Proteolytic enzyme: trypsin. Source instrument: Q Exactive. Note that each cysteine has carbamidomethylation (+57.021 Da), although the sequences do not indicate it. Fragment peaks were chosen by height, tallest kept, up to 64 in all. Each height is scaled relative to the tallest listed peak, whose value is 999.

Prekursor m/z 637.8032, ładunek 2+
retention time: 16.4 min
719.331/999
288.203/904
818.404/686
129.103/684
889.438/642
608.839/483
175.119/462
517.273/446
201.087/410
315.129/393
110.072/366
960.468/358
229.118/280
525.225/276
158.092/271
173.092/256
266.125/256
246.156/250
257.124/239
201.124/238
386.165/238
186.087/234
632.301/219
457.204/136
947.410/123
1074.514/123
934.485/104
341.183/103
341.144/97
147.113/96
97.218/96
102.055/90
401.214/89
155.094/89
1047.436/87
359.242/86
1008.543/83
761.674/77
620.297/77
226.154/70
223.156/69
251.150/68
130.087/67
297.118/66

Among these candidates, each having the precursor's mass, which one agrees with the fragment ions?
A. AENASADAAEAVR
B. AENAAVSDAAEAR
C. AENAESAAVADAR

AENAAVSDAAEAR (B). b and y ion matches: 7 for A, 13 for B and 8 for C.

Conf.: secure
Peak annotations:
- 102.055: imm(E)
- 158.092: y_1-NH3
- 173.092: a_2
- 175.119: y_1
- 186.087: int. NA
- 201.087: b_2
- 246.156: y_2
- 257.124: int. NAA
- 297.118: b_3-H2O
- 315.129: b_3
- 386.165: b_4
- 457.204: b_5
- 517.273: y_5
- 632.301: y_6
- 719.331: y_7
- 818.404: y_8
- 889.438: y_9
- 960.468: y_10
- 1074.514: y_11